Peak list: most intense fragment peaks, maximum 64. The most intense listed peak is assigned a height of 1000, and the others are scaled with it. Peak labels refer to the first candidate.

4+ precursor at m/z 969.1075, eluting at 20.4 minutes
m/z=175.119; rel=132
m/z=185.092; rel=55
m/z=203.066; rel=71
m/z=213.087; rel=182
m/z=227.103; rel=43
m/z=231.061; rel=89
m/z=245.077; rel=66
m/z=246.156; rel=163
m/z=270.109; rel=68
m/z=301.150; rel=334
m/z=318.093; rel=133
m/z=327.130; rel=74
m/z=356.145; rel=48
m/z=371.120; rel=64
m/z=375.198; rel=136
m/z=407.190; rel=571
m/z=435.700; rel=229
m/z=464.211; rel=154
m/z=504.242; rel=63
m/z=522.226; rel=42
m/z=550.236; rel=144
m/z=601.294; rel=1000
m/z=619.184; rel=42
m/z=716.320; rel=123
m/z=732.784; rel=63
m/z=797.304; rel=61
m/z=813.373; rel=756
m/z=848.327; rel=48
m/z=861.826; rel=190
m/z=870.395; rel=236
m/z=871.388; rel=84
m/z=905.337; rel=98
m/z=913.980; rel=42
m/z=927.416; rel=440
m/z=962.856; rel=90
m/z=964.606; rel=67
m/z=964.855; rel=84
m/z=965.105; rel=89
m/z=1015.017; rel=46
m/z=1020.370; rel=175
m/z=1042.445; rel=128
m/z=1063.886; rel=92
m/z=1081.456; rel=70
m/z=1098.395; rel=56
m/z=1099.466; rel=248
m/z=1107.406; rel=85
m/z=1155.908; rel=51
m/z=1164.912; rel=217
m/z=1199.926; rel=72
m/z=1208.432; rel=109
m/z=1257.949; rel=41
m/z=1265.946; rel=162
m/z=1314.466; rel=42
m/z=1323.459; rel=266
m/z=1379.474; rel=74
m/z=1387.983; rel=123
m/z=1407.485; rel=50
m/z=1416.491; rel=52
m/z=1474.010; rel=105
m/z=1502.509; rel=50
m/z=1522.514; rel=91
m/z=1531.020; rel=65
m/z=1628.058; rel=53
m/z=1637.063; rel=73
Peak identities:
mz,ion
175.119,y1+ +R
246.156,y2+ +A
375.198,y3+ +E
504.242,y4+ +E
601.294,y5+ +P
301.150,y5++
716.320,y6+ +D
813.373,y7+ +P
407.190,y7++
870.395,y8+ +G
435.700,y8++
927.416,y9+ +G
464.211,y9++
1042.445,y10+ +D
1099.466,y11+ +G
550.236,y11++
231.061,b2+ +DD
318.093,b3+ +S
848.327,b8+
732.784,b13++
797.304,b14++ +E
861.826,b15++ +E
905.337,b16++ +S
962.856,b17++ +D
1020.370,b18++ +D
1063.886,b19++ +S
1107.406,b20++ +S
1164.912,b21++ +D
1208.432,b22++ +S
1265.946,b23++ +D
1323.459,b24++ +D
1387.983,b25++ +E
1416.491,b26++ +G
1474.010,b27++ +D
1502.509,b28++ +G
1531.020,b29++ +G
1637.063,b31++ +PD
1081.456,y11-H2O+
371.120,b4-H2O+
1098.395,b20-H2O++
1155.908,b21-H2O++
1199.926,b22-NH3++
1379.474,b25-NH3++
1407.485,b26-H2O++
1522.514,b29-NH3++
1628.058,b31-H2O++
203.066,a2+
964.606,precursor-H2O++++
964.855,precursor-NH3++++
185.092,internal-PD-CO
213.087,internal-PD
227.103,internal-PE
245.077,internal-DE
270.109,internal-GPD
327.130,internal-DGGP
356.145,internal-PEE
965.105,precursor-NH3++++ M+1
Best candidate: DDSADSKEKDDEEEESDDSSDSDDEGDGGPDPEEAR, firm
Theoretical neutral mass: 3872.4020 Da
Mass error: -0.3 ppm
Bond coverage: 26 of 35
Stretches of unproven order: A4-E8, K9-E13

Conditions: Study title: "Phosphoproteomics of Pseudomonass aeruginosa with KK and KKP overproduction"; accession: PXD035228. The sample was taken from Pseudomonas aeruginosa PAO1. Sample conditions: strain: PAO1; genotype: overexpression of pfkA-pfkB-pfpC (KKP) from pHERD20T; treatment: L-arabinose induction; medium: LB with ampicillin. Proteolysis: trypsin. The fragmentation method was HCD, and the measurements were made on Q Exactive HF.